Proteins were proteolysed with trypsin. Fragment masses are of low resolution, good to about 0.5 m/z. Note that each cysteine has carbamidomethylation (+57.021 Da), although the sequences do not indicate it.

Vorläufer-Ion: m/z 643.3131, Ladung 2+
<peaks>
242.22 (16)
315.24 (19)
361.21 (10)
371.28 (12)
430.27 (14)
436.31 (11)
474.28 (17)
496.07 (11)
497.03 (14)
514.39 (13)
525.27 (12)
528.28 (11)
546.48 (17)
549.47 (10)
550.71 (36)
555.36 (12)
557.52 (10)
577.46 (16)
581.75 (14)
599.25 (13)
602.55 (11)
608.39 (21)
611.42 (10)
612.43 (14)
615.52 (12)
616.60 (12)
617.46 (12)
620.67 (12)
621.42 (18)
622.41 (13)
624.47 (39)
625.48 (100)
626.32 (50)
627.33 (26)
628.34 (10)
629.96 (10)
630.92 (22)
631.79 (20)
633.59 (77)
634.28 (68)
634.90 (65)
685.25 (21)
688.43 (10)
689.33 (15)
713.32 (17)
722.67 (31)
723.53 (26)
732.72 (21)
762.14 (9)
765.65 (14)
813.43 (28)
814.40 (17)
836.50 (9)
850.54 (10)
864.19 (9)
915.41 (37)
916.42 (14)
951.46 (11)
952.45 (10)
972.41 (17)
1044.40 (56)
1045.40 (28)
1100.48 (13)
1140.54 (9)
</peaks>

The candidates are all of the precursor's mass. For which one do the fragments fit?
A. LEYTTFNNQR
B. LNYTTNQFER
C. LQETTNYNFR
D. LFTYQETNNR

Candidate C, LQETTNYNFR. b and y ions matched in the spectrum: 1 for A, 0 for B, 9 for C and 2 for D.

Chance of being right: 0.99
Ions assigned: 634.28 (parent-H2O++); 1044.40 (y8+); 915.41 (y7+); 1045.40 (y8+ 13C); 713.32 (y5+); 242.22 (b2+); 916.42 (y7+ 13C); 599.25 (y4+); 371.28 (b3+); 555.36 (b5-H2O+); 436.31 (y3+); 850.54 (b7+)